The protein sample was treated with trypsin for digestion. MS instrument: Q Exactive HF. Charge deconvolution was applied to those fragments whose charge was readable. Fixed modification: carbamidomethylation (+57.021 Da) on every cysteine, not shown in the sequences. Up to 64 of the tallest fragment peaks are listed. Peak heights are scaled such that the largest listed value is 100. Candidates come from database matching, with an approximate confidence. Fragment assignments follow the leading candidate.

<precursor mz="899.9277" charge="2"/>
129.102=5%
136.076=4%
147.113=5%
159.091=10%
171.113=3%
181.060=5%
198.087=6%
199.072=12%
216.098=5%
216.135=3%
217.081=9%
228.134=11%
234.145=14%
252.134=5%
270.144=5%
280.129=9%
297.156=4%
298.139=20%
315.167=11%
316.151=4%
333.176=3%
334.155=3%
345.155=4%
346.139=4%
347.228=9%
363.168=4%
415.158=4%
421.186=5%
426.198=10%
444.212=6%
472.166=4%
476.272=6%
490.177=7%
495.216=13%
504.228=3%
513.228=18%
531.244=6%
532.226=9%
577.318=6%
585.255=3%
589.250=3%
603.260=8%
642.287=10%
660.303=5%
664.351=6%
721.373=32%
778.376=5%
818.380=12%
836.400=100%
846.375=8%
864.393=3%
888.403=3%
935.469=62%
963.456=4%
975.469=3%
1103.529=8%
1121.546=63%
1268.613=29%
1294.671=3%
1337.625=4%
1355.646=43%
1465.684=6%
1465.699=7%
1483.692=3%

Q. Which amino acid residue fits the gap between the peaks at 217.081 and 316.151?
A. The gap amounts to 99.070; the matching residue is valine (V) at residue mass 99.068.

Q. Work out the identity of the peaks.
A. 147.113 (y1 +K); 234.145 (y2 +S); 347.228 (y3 +I); 476.272 (y4 +E); 577.318 (y5 +T); 664.351 (y6 +S); 721.373 (y7 +G); 836.400 (y8 +N(deam)); 935.469 (y9 +V); 1121.546 (y10 +W); 1268.613 (y11 +F); 1355.646 (y12 +S); 1483.692 (y13 +Q); 217.081 (b2 +ES); 316.151 (b3 +V); 444.212 (b4 +Q); 531.244 (b5 +S); 864.393 (b7 +FW); 963.456 (b8 +V); 129.102 (y1-18); 216.135 (y2-18); 818.380 (y8-18); 1103.529 (y10-18); 1337.625 (y12-18); 1465.699 (y13-18); 199.072 (b2-18); 298.139 (b3-18); 426.198 (b4-18); 513.228 (b5-18); 660.303 (b6-18); 846.375 (b7-18); 198.087 (int. QS-18); 216.098 (int. QS); 228.134 (int. VQ); 297.156 (int. SVQ-18); 315.167 (int. SVQ); 334.155 (int. FW); 345.155 (int. QSF-18); 363.168 (int. QSF); 421.186 (int. SFW); 159.091 (immonium W)

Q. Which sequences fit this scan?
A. ESVQSFWVN(deam)GSTEISK
Match probability: 0.99

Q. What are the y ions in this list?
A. y1, y2, y3, y4, y5, y6, y7, y8, y9, y10, y11, y12 and y13.